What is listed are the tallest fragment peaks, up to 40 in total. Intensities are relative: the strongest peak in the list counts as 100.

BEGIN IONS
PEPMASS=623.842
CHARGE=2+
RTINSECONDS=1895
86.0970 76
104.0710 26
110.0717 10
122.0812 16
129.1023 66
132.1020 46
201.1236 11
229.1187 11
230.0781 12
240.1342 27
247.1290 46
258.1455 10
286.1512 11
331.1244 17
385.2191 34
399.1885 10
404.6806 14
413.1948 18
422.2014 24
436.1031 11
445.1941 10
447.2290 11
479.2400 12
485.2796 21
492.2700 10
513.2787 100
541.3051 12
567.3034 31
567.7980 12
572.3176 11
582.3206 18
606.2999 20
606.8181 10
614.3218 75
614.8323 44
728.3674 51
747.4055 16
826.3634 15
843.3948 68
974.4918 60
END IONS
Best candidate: KEKNPIKENF
Chance of being right: 90%
Could also be: none
Modified residues: none; Elemental formula: C56H91N15O17; Share of listed intensity explained: 17%; Cleavages seen: 3 of 9; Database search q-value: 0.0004; Source protein: Coiled-coil domain-containing protein 125 (CCDC125, Q86Z20); Taxon: Homo sapiens
Assigned peaks:
86.0970 → imm. L/I
240.1342 → b2-H2O
258.1455 → b2
541.3051 → b9^2
614.8323 → precursor-H2O^2
747.4055 → y6

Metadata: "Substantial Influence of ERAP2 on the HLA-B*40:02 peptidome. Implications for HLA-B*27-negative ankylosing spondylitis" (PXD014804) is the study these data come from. Sample origin: Homo sapiens. The sample: strain: HMy2.C1R transfected with HLA-B*40:02; material: B lymphoblastoid cells; extract: HLA class I-bound peptides (W6/32 immunoaffinity, acid elution). The peptides under study were measured in the absence of a protease digestion step. The instrument in this experiment was Q Exactive; ions were fragmented by HCD.